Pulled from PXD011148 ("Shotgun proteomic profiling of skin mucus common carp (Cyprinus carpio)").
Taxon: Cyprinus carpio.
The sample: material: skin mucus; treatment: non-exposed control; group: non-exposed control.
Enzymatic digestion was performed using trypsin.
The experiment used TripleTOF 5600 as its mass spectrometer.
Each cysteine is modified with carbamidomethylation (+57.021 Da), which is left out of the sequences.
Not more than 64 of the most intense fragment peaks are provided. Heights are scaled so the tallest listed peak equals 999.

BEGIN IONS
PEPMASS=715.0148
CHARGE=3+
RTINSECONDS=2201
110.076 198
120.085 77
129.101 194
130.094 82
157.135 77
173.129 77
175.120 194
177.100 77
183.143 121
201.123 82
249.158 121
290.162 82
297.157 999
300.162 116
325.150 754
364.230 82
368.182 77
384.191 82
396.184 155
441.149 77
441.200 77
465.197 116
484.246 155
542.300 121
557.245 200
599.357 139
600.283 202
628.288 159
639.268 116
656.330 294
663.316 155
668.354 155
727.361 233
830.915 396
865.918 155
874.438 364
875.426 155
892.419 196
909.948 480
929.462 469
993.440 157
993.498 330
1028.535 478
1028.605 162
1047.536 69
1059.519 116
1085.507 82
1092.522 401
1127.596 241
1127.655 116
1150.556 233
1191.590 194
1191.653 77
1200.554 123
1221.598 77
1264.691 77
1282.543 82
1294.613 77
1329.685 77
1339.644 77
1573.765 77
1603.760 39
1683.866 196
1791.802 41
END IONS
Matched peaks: 175.120: y1; 297.157: a4; 325.150: b4; 396.184: b5; 599.357: y5-64; 656.330: y11-17^2+; 830.915: y14^2+; 865.918: y15-17^2+; 874.438: y15^2+; 892.419: y7; 909.948: y16^2+; 993.498: y8; 1150.556: b12
Ranked matches:
- (pyro)-QGGVASGFQHVVTNDM(ox)NVKR	90%
Mass error: -2.4 ppm
Explained intensity: 40%
Cleavages seen: 6 of 19